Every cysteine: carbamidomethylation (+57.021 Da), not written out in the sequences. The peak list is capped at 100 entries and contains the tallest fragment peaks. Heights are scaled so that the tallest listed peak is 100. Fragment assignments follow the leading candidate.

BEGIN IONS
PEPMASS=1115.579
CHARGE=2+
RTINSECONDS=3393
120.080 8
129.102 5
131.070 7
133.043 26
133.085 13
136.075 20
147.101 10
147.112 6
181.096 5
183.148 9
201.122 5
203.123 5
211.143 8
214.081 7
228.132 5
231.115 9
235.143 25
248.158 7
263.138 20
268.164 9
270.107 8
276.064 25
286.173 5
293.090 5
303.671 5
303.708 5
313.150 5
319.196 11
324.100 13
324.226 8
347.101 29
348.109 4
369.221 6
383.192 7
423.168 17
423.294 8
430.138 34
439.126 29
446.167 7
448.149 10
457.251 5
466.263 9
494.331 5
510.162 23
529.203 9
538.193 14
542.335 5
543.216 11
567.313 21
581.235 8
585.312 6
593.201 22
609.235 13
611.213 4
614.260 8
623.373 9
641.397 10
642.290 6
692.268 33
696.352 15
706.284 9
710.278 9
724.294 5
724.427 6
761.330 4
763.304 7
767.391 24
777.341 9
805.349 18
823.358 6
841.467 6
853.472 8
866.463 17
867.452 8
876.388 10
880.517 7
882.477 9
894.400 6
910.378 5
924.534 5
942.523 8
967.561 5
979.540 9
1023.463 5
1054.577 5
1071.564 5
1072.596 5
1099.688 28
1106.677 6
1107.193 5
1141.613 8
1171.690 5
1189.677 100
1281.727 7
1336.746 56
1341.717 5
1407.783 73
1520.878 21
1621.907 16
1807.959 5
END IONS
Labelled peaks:
m/z 147.11: y1 +K
m/z 248.16: y2 +T
m/z 319.20: y3 +A
m/z 466.26: y4 +F
m/z 567.31: y5 +T
m/z 696.35: y6 +E
m/z 767.39: y7 +A
m/z 866.46: y8 +V
m/z 979.54: y9 +L
m/z 1189.68: y11 +PL
m/z 1336.75: y12 +F
m/z 1407.78: y13 +A
m/z 1520.88: y14 +I
m/z 1621.91: y15 +T
m/z 1807.96: y17 +DA
m/z 263.14: b2 +VY
m/z 423.17: b3 +C
m/z 538.19: b4 +D
m/z 609.24: b5 +A
m/z 710.28: b6 +T
m/z 823.36: b7 +I
m/z 894.40: b8 +A
m/z 129.10: y1-H2O
m/z 692.27: b6-H2O
m/z 805.35: b7-H2O
m/z 876.39: b8-H2O
m/z 1023.46: b9-H2O
m/z 235.14: a2
m/z 581.24: a5
m/z 183.15: internal PL-CO
m/z 211.14: internal PL
m/z 268.16: internal ATI-H2O
m/z 276.06: internal CD
m/z 286.17: internal ATI
m/z 324.10: internal YC
m/z 324.23: internal PLL
m/z 347.10: internal CDA
m/z 423.29: internal PLLV
m/z 439.13: internal YCD
m/z 448.15: internal CDAT
m/z 494.33: internal PLLVA
m/z 510.16: internal YCDA
m/z 623.37: internal PLLVAE
m/z 120.08: immonium F
m/z 133.04: immonium C(cam)
m/z 136.08: immonium Y
Match: VYCDATIAFPLLVAETFATK, confident, 99%
Modified residues: only the fixed ones
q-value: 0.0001

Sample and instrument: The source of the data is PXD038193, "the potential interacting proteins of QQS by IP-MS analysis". The material is from Arabidopsis thaliana. Conditions of this sample: material: anthers; time: flower stage 12-15; genotype: QQS overexpression (35S:QQS-Flag); extract: anti-FLAG immunoprecipitation. Proteolytic enzyme: trypsin. Which instrument and fragmentation? LTQ and HCD.